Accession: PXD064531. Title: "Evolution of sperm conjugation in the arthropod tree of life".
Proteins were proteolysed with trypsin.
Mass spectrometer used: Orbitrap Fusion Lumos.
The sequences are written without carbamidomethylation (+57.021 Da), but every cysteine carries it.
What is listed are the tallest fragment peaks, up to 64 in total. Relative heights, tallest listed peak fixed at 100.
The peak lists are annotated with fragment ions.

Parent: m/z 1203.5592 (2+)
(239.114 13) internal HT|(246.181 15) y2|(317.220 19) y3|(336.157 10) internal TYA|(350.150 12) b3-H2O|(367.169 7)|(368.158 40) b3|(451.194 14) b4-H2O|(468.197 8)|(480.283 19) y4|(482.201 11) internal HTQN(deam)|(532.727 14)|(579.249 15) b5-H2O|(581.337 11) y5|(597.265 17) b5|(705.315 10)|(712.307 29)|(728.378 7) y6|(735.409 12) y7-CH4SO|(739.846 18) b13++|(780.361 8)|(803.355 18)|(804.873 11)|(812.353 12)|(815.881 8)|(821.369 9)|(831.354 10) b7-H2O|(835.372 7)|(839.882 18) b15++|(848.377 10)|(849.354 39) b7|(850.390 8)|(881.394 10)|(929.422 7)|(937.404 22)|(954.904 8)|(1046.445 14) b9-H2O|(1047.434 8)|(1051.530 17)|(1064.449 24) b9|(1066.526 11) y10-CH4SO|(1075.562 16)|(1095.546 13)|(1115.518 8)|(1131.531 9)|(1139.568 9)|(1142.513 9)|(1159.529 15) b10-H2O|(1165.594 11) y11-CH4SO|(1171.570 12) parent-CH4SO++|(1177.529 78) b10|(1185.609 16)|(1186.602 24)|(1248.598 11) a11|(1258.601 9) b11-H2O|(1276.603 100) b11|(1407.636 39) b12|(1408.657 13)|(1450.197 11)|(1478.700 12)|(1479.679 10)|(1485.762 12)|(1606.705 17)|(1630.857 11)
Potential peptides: {"TEHTQN(deam)HSQIVMAEAM(ox)TYAVK": "highly likely", "TEHTQNHSQ(deam)IVMAEAM(ox)TYAVK": "less likely"}
These differ only in where the modification sits.
Modifications: deamidation on N6 and oxidation on M16
Elemental formula: C101H160N28O36S2
Theoretical neutral mass: 2405.0991 Da
Matched intensity: 60%
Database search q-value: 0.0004
Protein match: Cytosol aminopeptidase (g.23098, A0A1B6G7K8)
Protein positions: 346-366
Measured neutral mass: 2405.104 Da